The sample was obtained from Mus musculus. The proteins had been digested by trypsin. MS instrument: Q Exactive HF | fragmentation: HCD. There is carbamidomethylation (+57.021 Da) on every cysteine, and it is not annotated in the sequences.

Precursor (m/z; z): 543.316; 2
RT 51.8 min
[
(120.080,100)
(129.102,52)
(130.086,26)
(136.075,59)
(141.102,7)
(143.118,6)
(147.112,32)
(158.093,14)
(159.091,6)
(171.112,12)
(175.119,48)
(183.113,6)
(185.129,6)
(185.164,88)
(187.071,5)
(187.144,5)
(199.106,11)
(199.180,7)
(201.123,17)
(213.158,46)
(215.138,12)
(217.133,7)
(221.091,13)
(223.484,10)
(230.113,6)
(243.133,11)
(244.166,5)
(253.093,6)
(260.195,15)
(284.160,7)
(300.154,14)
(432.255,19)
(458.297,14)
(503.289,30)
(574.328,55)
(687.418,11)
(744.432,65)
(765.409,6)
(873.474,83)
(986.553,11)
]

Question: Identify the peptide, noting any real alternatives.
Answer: VLEGLAASGLR
Reliability: 99%

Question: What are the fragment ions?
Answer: 143.118 = internal-GL-CO, 158.093 = y1-NH3, 171.112 = internal-GL, 175.119 = y1, 185.129 = internal-LA, 185.164 = a2, 187.071 = internal-EG, 213.158 = b2, 215.138 = internal-LE-CO, 230.113 = internal-AAS, 243.133 = internal-LE, 300.154 = internal-LEG, 432.255 = y4, 503.289 = y5, 574.328 = y6, 687.418 = y7, 744.432 = y8, 873.474 = y9, 986.553 = y10

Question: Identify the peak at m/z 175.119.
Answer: What appears at m/z 175.119 is y1, namely the last residue (R), charge 1+.